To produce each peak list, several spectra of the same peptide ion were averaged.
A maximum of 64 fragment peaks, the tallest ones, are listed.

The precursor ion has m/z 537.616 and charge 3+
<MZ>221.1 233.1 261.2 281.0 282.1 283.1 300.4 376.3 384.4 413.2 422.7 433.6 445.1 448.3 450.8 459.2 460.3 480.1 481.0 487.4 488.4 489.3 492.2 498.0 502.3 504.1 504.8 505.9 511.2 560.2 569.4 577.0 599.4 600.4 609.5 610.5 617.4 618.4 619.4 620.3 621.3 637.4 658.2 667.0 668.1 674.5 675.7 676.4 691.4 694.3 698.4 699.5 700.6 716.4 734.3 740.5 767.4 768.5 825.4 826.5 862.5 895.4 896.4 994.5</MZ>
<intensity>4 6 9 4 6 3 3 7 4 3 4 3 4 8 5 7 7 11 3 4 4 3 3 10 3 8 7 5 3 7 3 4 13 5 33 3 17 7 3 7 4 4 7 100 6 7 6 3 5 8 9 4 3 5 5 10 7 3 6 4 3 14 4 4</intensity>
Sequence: LFDPFFQVGTGVQR
Match confidence: 0.99
Matched intensity: 56%; Cleavages seen: 7 of 13; Residues whose order the peaks leave open: L1-F2, P4-F5, G9-T10, G11-R14
Peaks accounted for:
y4: 459.2
y6: 617.4
y7: 716.4
y8²⁺: 422.7
b2: 261.2
b3: 376.3
b5: 620.3
b6: 767.4
b7: 895.4
b8: 994.5
b8²⁺: 498.0
y6-H2O: 599.4
y7-H2O: 698.4
y11-H2O²⁺: 609.5
y12-H2O²⁺: 667.0
y13-H2O²⁺: 740.5
b5 M+1: 621.3
y7-H2O M+1: 699.5
b6 M+1: 768.5
b7 M+1: 896.4

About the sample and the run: Species sampled: Escherichia coli. MS2 fragmentation method: CID. Fragment masses are of low resolution, good to about 0.5 m/z.